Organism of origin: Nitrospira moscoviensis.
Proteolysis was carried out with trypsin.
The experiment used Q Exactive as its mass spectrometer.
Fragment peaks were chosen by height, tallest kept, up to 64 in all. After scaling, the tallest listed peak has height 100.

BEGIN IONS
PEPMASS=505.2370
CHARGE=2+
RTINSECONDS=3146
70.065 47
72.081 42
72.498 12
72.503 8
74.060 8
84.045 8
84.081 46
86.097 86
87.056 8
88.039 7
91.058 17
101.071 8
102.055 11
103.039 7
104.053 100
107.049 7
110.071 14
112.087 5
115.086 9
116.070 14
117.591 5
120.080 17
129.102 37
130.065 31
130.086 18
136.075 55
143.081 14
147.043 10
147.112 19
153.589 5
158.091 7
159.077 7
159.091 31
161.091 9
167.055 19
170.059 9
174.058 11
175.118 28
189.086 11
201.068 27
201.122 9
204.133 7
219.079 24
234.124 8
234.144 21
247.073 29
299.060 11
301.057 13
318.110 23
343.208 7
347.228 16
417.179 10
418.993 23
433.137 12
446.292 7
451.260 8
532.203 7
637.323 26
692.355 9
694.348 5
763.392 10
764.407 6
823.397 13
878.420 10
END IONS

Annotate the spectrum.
[(147.112, "y1 +K"), (234.144, "y2 +S"), (347.228, "y3 +L"), (446.292, "y4 +V"), (692.355, "y6 +MD"), (763.392, "y7 +A"), (878.420, "y8 +D"), (247.073, "b2 +MD"), (318.110, "b3 +A"), (129.102, "y1-H2O"), (130.086, "y1-NH3"), (219.079, "a2"), (417.179, "int(AMDV)"), (433.137, "int(DAMD)"), (72.081, "immonium V"), (84.081, "immonium K-NH3"), (86.097, "immonium L/I"), (88.039, "immonium D"), (104.053, "immonium M")]

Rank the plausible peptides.
MDAMDVLSK (99%)